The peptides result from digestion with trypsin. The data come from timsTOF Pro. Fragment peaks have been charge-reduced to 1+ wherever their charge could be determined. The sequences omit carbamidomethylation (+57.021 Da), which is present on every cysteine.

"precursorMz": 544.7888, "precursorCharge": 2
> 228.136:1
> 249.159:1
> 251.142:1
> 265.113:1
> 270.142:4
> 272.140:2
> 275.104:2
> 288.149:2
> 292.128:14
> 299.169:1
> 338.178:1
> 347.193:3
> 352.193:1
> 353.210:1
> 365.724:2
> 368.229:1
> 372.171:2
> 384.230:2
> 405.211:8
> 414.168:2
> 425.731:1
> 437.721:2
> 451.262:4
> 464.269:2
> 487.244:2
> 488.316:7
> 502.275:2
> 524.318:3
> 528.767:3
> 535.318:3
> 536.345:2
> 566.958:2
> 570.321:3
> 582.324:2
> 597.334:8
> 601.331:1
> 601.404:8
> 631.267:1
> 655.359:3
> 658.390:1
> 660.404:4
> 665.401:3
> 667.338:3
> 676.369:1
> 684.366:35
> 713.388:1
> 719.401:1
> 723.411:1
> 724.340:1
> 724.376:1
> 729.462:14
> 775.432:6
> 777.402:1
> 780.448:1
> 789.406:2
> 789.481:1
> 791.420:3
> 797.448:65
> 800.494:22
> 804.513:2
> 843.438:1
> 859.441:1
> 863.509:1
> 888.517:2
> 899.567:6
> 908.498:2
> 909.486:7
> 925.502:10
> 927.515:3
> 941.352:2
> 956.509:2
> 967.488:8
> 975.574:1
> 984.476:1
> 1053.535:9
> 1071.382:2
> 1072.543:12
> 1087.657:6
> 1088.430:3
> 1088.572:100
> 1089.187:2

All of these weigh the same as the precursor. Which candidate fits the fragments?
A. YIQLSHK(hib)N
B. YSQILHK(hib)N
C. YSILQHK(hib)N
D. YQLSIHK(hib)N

D fits best.

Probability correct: 90%
What each peak is: 275.104: b2-NH3 | 292.128: b2 | 299.169: y4 2+ | 338.178: internal SIH | 347.193: y2 | 405.211: b3 | 451.262: internal LSIH | 597.334: y4 | 667.338: y5-NH3 | 684.366: y5 | 724.376: b6-H2O | 797.448: y6 | 925.502: y7 | 956.509: b7 | 1088.572: parent